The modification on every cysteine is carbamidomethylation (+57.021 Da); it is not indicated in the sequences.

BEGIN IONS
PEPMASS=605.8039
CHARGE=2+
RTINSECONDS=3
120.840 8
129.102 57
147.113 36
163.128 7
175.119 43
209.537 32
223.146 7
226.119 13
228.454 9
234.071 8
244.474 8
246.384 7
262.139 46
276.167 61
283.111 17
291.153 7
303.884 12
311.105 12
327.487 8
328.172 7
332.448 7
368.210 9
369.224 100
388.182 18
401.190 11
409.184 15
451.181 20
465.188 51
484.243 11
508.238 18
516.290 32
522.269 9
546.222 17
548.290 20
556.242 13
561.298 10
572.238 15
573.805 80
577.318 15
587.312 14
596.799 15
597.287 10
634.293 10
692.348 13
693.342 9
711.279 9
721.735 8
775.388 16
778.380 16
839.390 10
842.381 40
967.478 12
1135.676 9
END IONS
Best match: DKKM[Oxidation]DAHPPR (confidence 99%)
Cleavages seen: 7 of 9
Stretches of unproven order: A6-H7
Fragment annotation: y3 at 369.224, p-CH4SO^2 at 573.805, y1 at 175.119, b7 at 842.381, y9-CH4SO^2 at 516.290, y9^2 at 548.290, b7-CH4SO at 778.380, y7-CH4SO at 775.388, y5 at 577.318, p-H2O^2 at 596.799, b2-H2O at 226.119, y6 at 692.348, y8 at 967.478, y8^2 at 484.243, y7 at 839.390, b5 at 634.293, p-NH3^2 at 597.287

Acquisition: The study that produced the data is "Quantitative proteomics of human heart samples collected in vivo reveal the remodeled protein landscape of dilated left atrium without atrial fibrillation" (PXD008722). The sample was obtained from Homo sapiens. Digestion enzyme: trypsin. Which instrument and fragmentation? Q Exactive and HCD.